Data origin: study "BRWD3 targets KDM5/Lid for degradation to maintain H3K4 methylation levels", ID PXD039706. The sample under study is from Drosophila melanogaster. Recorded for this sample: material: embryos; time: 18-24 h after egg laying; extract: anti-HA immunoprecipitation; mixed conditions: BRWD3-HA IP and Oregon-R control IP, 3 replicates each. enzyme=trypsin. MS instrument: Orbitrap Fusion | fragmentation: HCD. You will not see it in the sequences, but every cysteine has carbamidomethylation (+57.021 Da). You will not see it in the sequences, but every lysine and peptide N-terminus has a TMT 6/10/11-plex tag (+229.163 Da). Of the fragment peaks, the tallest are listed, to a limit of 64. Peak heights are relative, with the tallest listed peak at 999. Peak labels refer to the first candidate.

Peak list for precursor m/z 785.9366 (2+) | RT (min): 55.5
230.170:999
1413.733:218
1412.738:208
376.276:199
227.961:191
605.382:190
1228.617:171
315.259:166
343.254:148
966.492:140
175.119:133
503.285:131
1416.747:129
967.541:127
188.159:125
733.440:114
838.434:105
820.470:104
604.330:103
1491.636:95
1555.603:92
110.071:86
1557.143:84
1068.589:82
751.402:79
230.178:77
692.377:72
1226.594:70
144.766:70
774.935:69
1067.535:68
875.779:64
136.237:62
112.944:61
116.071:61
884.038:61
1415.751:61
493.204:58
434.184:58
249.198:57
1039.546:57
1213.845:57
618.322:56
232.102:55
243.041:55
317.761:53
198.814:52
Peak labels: 376.276: y1+, 605.382: y3+, 733.440: y4+, 820.470: y5+, 967.541: y6+, 1068.589: y7+, 1228.617: y8+, 343.254: b1+, 503.285: b2+, 604.330: b3+, 751.402: b4+, 838.434: b5+, 966.492: b6+, 1067.535: b7+, 315.259: a1+, 1039.546: a7+, 230.170: whole tag
Call: LCTFSQTQK
Reliability: 99%
Modifications: only the fixed ones
Precursor error: -0.3 ppm
Bonds covered: 8 of 8
Source protein: Protein purity of essence (poe, Q9VLT5)
Protein positions: 1795-1803
Measured neutral mass: 1569.859 Da